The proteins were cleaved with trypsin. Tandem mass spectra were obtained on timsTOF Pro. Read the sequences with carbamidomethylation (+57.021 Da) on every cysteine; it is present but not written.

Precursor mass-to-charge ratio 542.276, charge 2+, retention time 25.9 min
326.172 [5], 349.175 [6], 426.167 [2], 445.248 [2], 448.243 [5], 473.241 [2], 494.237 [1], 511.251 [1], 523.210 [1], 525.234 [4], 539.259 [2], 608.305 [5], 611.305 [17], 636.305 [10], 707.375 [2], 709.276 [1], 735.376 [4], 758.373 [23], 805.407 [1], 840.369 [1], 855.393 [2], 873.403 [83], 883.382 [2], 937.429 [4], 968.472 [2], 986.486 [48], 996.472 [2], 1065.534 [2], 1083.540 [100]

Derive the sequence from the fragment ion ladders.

The precursor, m/z 542.276 with charge state 2+, has neutral mass 1082.537 Da.

y ladder, starting at 19.018 for water plus a proton, read from the C-terminus:
y 349.175: +330.157 = a gap of unknown composition
y 448.243: +99.068 = V
y 611.305: +163.062 = Y
y 758.373: +147.068 = F
y 873.403: +115.030 = D
y 986.486: +113.083 = L/I
From the final y ion to the full peptide (MH+): 97.06 = P

b series, read from the N-terminus, beginning at a proton (1.007):
b 326.172: +325.165 = a gap of unknown composition
b 473.241: +147.069 = F
b 636.305: +163.064 = Y
b 735.376: +99.071 = V
b 937.429: +202.053 = a gap, perhaps D + S
How far from the last b ion to MH+ minus water? 128.11 = K

So far the sequence reads PLDFYV(202.053 Da)K, with masses in place of the unread parts. L = Leu or Ile.

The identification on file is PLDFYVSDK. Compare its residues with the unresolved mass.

- SD: calculated 202.059, observed 202.053
Total: 1082.528 Da calculated, 1082.537 Da from the precursor.

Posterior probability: 99%
Marked peaks:
326.172 b_3
349.175 y_3
426.167 internal DFY
445.248 a_4
448.243 y_4
473.241 b_4
525.234 internal DFYV
611.305 y_5
636.305 b_5
707.375 a_6
735.376 b_6
758.373 y_6
855.393 y_7-H2O
873.403 y_7
937.429 b_8
968.472 y_8-H2O
986.486 y_8
1083.540 precursor